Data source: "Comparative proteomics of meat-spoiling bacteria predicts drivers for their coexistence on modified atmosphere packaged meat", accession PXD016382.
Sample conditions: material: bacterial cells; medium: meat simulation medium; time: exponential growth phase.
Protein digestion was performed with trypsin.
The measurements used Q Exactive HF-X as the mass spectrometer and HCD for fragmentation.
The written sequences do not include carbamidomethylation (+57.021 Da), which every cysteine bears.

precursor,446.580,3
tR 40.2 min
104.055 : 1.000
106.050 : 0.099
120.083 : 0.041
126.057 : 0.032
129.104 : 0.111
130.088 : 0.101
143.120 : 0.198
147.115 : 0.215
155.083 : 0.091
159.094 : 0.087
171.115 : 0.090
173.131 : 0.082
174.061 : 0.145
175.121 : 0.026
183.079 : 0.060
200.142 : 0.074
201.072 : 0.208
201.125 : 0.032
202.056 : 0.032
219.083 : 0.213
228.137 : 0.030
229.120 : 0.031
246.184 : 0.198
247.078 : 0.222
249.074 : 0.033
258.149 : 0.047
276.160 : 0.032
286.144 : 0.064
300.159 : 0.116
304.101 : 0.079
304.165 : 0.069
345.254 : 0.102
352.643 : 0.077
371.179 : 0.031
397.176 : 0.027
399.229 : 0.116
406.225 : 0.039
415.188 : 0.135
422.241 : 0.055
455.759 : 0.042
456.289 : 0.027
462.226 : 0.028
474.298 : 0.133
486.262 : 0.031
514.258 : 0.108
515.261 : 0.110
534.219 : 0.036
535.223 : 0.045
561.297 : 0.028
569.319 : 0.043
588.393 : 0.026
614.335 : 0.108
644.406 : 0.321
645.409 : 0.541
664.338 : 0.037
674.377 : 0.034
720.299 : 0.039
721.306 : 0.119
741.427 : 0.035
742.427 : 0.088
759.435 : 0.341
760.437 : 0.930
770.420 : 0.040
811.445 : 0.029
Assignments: 759.435 [b8-H2O+]; 147.115 [y1+]; 129.104 [y1-H2O+]; 130.088 [y1-NH3+]; 183.079 [b2-H2O+]; 258.149 [y2-H2O+]; 569.319 [y11++]; 455.759 [y8++]; 406.225 [y7++]; 674.377 [y6+]; 276.160 [y2+]; 811.445 [y7+]; 462.226 [y4+]; 561.297 [y5+]
Proposed sequence: EAGGIVHLVGEEK (confidence 90%)
Molecular formula: C58H96N16O20 | Calculated monoisotopic mass: 1336.6987 Da | Explained intensity: 15% | Bonds covered: 8 of 12 | Neutral mass: 1336.718 Da
Likely interfering peptide: MDGIEVVK, 2+, precursor 445.74. Ions: 246.184 [y2+]; 247.078 [b2+]; 304.101 [b3+]; 345.254 [y3+]; 474.298 [y4+]; 644.406 [y6+]